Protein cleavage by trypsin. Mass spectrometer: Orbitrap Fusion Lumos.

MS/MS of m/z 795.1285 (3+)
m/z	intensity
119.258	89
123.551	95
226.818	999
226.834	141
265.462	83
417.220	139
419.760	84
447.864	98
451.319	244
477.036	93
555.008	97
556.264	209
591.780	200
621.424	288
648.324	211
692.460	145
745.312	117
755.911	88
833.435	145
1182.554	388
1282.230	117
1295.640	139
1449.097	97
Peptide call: (tmtpro)-LDNGEYDAIILAVAGLK(tmtpro), probability 90%
Elemental formula: C96[13C]14H181N21[15N]4O32
Precursor mass error: -0.8 ppm
Intensity explained: 31%
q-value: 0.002
Fragment assignments: 451.32 (y1 +K(tmtpro)) | 621.42 (y3 +GL) | 692.46 (y4 +A) | 833.44 (b5) | 1182.55 (b8 +YDA) | 1295.64 (b9 +I)